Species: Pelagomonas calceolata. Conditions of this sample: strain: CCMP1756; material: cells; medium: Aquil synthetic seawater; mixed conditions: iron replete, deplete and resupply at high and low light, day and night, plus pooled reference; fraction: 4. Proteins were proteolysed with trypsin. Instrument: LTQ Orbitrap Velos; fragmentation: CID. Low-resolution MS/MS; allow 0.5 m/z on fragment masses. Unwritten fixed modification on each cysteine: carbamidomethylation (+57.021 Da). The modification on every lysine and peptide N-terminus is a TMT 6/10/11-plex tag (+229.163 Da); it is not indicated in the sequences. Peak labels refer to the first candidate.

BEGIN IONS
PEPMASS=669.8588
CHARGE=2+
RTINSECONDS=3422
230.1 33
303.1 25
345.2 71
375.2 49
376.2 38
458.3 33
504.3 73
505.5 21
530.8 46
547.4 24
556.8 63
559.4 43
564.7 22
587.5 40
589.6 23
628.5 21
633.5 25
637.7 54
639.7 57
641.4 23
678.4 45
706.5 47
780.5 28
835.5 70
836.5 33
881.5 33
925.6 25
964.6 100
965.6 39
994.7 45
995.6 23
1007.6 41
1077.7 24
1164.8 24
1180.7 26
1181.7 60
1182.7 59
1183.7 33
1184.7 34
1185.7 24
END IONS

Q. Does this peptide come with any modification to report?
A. No, none.

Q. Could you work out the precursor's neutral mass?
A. From (m/z − 1.00728) × 2 we get 1337.703 Da.

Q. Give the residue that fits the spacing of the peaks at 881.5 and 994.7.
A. Gap 113.2: leucine or isoleucine (L/I), residue mass 113.1.

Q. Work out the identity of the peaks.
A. 345.2 = b1; 375.2 = y3; 458.3 = b2; 504.3 = y4; 505.5 = y4 M+1; 559.4 = b3; 633.5 = y5; 706.5 = b4; 780.5 = y6; 835.5 = b5; 836.5 = b5 M+1; 881.5 = y7; 964.6 = b6; 965.6 = b6 M+1; 994.7 = y8; 995.6 = y8 M+1; 1077.7 = b7; 1164.8 = b8

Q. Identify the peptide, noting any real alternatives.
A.
  DLTFEELSR (very high, 99%)

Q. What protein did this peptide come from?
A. EF-hand domain-containing protein (PECAL_3P10180, A0A8J2WX70), residues 990 to 998.

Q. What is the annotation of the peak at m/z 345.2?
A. The peak at m/z 345.2 is the ion b1, which here means the first residue (D), charge 1+.

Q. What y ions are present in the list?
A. y3, y4, y5, y6, y7 and y8.

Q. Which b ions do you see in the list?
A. b1, b2, b3, b4, b5, b6, b7 and b8.